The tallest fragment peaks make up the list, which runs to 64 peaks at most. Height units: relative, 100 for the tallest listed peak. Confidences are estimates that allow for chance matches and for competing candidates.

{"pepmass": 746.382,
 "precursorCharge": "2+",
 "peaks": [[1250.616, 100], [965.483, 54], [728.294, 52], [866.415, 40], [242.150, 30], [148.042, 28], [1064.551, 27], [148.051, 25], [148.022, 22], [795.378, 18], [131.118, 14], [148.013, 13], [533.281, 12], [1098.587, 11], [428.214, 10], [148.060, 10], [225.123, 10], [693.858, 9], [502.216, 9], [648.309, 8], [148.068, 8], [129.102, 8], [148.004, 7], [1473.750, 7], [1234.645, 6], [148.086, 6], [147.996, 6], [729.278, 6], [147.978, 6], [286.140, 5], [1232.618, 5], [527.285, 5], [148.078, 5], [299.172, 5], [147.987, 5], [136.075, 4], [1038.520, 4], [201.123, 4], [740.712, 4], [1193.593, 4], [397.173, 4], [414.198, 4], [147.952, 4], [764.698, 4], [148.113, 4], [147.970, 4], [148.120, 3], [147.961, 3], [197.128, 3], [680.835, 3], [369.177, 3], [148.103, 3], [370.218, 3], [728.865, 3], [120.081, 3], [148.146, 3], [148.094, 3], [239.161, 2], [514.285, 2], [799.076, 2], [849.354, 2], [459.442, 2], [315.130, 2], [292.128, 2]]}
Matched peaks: 370.218: y3 +QSK[Label:13C(6)15N(2)], 533.281: y4 +Y, 648.309: y5 +D, 795.378: y6 +F, 866.415: y7 +A, 965.483: y8 +V, 1064.551: y9 +V, 1193.593: y10 +E, 242.150: b2 +LQ, 299.172: b3 +G, 428.214: b4 +E, 527.285: b5 +V, 1250.616: b11, 680.835: y12-H2O^2, 225.123: b2-NH3, 286.140: internal GEV, 292.128: internal YQ, 315.130: internal QGE, 414.198: internal QGEV, 120.081: immonium F, 136.075: immonium Y
Likeliest peptide: LQGEVVAFDYQSK[Label:13C(6)15N(2)]
Match confidence: near certain
Formula: C61[13C]6H102N14[15N]2O22; Calculated monoisotopic mass: 1490.7497 Da; Protein: Protein LSM12 (LSM12, Q3MHD2); Residues: 25-37; Measured neutral mass: 1490.749 Da; Order not shown by the fragments: L1-Q2, S12-K13

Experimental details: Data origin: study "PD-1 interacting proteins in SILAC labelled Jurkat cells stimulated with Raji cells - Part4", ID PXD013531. Taxonomy: Homo sapiens. The sample: strain: Jurkat T cells with heavy-labelled Raji B cells; material: PD-1-OST affinity-purified complexes from cell lysate; extract: Strep-Tactin affinity purification. Peptides were produced with trypsin as the protease. Instrument: Orbitrap Fusion Lumos. Note that fragments of known charge are reported as if singly charged.